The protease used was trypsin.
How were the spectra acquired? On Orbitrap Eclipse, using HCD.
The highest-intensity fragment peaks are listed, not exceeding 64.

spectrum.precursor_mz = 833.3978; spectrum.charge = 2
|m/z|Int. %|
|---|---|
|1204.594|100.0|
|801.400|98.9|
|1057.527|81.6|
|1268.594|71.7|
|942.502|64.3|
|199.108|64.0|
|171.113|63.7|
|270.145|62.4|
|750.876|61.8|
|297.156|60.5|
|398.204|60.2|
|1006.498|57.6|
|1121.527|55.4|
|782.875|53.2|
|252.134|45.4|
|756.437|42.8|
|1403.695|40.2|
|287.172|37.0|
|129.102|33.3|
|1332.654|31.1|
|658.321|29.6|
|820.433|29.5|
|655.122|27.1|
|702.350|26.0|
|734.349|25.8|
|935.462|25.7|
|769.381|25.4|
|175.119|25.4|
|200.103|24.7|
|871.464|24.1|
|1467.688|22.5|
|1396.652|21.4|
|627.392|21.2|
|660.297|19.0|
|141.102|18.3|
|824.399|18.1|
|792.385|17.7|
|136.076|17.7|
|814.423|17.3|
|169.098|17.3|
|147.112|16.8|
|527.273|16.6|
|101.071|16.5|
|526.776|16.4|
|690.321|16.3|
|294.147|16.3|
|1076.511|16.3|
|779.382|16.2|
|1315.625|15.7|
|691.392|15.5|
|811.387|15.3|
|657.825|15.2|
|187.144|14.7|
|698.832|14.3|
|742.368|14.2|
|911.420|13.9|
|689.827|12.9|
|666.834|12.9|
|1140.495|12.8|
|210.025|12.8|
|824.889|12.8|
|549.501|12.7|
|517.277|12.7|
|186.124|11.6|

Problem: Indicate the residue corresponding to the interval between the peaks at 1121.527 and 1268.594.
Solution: The interval measures 147.067 and matches phenylalanine (F), residue mass 147.068.

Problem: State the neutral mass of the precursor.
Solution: 1664.781 Da [(m/z − 1.00728) × 2].

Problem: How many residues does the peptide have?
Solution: Residue count: 15.

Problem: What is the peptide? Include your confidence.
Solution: {"TPAQFDADELRGAM[+15.9949]K": "confident, 99%"}

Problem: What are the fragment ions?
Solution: Q immonium = 101.071 | y1-H2O = 129.102 | PA-CO internal = 141.102 | y1 = 147.112 | PA internal = 169.098 | a2 = 171.113 | b2 = 199.108 | AQ internal = 200.103 | b3-H2O = 252.134 | b3 = 270.145 | y2 = 294.147 | PAQ internal = 297.156 | b4 = 398.204 | y6-CH4SO = 627.392 | b6 = 660.297 | y12-CH4SO++ = 666.834 | y12-H2O++ = 689.827 | y12-NH3++ = 690.321 | y6 = 691.392 | y12++ = 698.832 | y13-CH4SO++ = 702.350 | y13++ = 734.349 | y14-CH4SO++ = 750.876 | y7-CH4SO = 756.437 | y14++ = 782.875 | precursor-CH4SO++ = 801.400 | y7 = 820.433 | precursor-H2O++ = 824.399 | precursor-NH3++ = 824.889 | y8-CH4SO = 871.464 | y8 = 935.462 | y9-CH4SO = 942.502 | y9 = 1006.498 | y10-CH4SO = 1057.527 | y10 = 1121.527 | y11-CH4SO = 1204.594 | y11 = 1268.594 | y12-CH4SO = 1332.654 | y12 = 1396.652 | y13-CH4SO = 1403.695 | y13 = 1467.688

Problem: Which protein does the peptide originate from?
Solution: Annexin A1 (Anxa1, P10107), residues 114 to 128.